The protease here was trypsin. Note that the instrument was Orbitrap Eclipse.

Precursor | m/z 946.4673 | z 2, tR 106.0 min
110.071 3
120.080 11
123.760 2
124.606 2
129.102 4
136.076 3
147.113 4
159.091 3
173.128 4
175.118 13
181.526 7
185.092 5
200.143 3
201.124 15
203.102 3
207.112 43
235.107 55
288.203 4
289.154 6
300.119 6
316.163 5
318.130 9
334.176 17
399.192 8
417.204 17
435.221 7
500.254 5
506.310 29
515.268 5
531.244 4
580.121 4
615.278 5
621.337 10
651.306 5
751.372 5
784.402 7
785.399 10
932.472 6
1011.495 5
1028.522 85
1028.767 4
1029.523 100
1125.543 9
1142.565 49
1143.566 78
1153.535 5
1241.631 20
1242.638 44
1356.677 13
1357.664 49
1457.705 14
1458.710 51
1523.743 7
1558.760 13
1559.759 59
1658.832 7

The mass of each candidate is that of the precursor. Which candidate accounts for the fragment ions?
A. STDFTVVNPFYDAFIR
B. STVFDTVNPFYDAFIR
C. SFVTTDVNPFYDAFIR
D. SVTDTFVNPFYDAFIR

(C)
Ion matches (b and y): 9 for A, 11 for B, 15 for C and 9 for D.

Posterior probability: 99%
Peak labels: 120.080 Imm-F; 136.076 Imm-Y; 173.128 internal VT-CO; 175.118 y1; 185.092 internal TT-H2O; 201.124 internal VT; 203.102 internal TT; 207.112 a2; 235.107 b2; 288.203 y2; 300.119 internal TTD-H2O; 316.163 b3-H2O; 318.130 internal TTD; 334.176 b3; 435.221 b4; 506.310 y4; 621.337 y5; 651.306 b6; 784.402 y6; 1011.495 y8-NH3; 1028.522 y8; 1029.523 y8 isotope; 1125.543 y9-NH3; 1142.565 y9; 1241.631 y10; 1356.677 y11; 1457.705 y12; 1558.760 y13